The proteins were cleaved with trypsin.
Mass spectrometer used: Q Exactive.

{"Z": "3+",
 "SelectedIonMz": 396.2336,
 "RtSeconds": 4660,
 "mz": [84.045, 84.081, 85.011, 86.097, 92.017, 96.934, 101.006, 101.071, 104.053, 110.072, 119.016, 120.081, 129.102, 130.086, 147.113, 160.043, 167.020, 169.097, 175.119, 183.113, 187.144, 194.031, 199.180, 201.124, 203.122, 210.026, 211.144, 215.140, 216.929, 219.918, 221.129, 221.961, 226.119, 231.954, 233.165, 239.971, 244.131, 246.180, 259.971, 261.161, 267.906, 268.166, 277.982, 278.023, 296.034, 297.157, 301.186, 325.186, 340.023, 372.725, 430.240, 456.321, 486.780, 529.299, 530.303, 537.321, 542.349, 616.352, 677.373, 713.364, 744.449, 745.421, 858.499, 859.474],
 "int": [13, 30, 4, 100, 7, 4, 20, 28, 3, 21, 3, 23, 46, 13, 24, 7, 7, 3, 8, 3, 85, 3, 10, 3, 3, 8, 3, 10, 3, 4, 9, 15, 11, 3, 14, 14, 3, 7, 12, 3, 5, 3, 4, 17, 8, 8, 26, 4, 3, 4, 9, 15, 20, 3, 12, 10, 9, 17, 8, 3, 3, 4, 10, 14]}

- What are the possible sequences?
  TLLDKC(cam)PLVK
Certainty: almost certain

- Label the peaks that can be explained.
  147.11  y1
246.18  y2
456.32  y4
616.35  y5
744.45  y6
372.73  y6++
859.47  y7
430.24  y7++
486.78  y8++
215.14  b2
129.10  y1-H2O
130.09  y1-NH3
713.36  b6-H2O
187.14  a2
84.08  K-NH3 immonium
86.10  L/I immonium